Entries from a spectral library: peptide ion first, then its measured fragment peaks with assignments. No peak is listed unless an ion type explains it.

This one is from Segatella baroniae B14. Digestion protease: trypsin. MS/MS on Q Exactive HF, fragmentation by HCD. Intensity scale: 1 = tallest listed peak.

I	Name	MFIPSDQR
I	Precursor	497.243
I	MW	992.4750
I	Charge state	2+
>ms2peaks
602.290 (1.00) [y5+]; 251.121 (0.95) [a2+]; 279.116 (0.62) [b2+]; 303.177 (0.55) [y2+]; 86.097 (0.26) [immonium L/I]
715.374 (0.17) [y6+]; 301.648 (0.17) [y5++]; 104.053 (0.13) [immonium M]; 70.066 (0.12) [immonium P]; 120.081 (0.08) [immonium F]
505.237 (0.07) [y4+]; 585.264 (0.06) [y5-NH3+]; 175.119 (0.06) [y1+]; 862.442 (0.04) [y7+]; 392.200 (0.04) [b3+]
300.119 (0.04) [internal PSD]; 286.151 (0.03) [y2-NH3+]; 584.278 (0.03) [y5-H2O+]; 358.190 (0.02) [y6++]; 418.204 (0.02) [y3+]
285.166 (0.02) [y2-H2O+]; 428.176 (0.02) [internal PSDQ]
Confidence: high

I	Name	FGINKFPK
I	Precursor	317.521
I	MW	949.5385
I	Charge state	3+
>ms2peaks
120.081 (1.00) [immonium F]; 143.118 (0.37) [internal GI-CO]; 147.113 (0.25) [y1+]; 86.097 (0.17) [immonium L/I]; 129.103 (0.15) [y1-H2O+]
244.167 (0.13) [y2+]; 84.081 (0.11) [immonium K-NH3]; 70.066 (0.08) [immonium P]; 130.087 (0.08) [y1-NH3+]; 633.373 (0.07) [y5+]
171.113 (0.07) [internal GI]; 390.213 (0.06) [internal NKF]; 402.243 (0.06) [y7++]; 391.234 (0.05) [y3+]; 243.146 (0.05) [internal NK]
226.156 (0.04) [y2-H2O+]; 560.320 (0.02) [b5+]; 87.056 (0.02) [immonium N]; 205.098 (0.02) [b2+]; 616.347 (0.02) [y5-NH3+]
177.102 (0.02) [a2+]; 393.729 (0.01) [y7-NH3++]; 542.307 (0.01) [b5-H2O+]; 543.297 (0.01) [b5-NH3+]; 373.732 (0.01) [y6++]
519.331 (0.01) [y4+]; 101.108 (0.01) [immonium K]; 245.129 (0.01) [internal FP]; 413.252 (0.01) [internal GINK]
Confidence: high

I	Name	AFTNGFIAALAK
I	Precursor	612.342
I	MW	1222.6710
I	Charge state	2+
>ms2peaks
86.097 (1.00) [immonium L/I]; 120.081 (0.88) [immonium F]; 191.118 (0.81) [a2+]; 219.113 (0.38) [b2+]; 473.308 (0.28) [y5+]
790.482 (0.28) [y8+]; 586.392 (0.26) [y6+]; 1005.574 (0.18) [y10+]; 402.271 (0.16) [y4+]; 147.113 (0.15) [y1+]
218.150 (0.15) [y2+]; 904.525 (0.15) [y9+]; 733.463 (0.12) [y7+]; 331.234 (0.12) [y3+]; 129.102 (0.11) [y1-H2O+]
320.161 (0.08) [b3+]; 988.545 (0.07) [y10-NH3+]; 130.087 (0.06) [y1-NH3+]; 256.166 (0.05) [internal IAA]
Confidence: high

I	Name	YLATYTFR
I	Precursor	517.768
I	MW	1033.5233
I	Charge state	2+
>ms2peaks
136.075 (1.00) [immonium Y]; 86.097 (0.76) [immonium L/I]; 758.382 (0.65) [y6+]; 249.159 (0.61) [a2+]; 277.154 (0.18) [b2+]
687.344 (0.18) [y5+]; 120.081 (0.17) [immonium F]; 175.118 (0.13) [y1+]; 348.189 (0.09) [b3+]; 586.296 (0.09) [y4+]
871.464 (0.08) [y7+]; 74.061 (0.07) [immonium T]; 740.370 (0.06) [y6-H2O+]; 423.234 (0.05) [y3+]; 305.156 (0.04) [y2-NH3+]
157.133 (0.04) [internal LA-CO]; 185.128 (0.04) [internal LA]; 158.092 (0.03) [y1-NH3+]
Confidence: high

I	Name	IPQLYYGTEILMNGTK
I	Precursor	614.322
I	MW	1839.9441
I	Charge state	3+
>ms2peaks
663.349 (1.00) [y6+]; 550.265 (0.86) [y5+]; 776.433 (0.49) [y7+]; 129.102 (0.41) [y1-H2O+]; 136.076 (0.39) [immonium Y]
419.225 (0.31) [y4+]; 339.203 (0.29) [b3+]; 1065.530 (0.26) [b9+]; 502.266 (0.20) [internal PQLY]; 918.474 (0.19) [b8-H2O+]
305.181 (0.16) [y3+]; 905.478 (0.16) [y8+]; 1047.524 (0.15) [b9-H2O+]; 147.113 (0.14) [y1+]; 452.287 (0.13) [b4+]
Confidence: high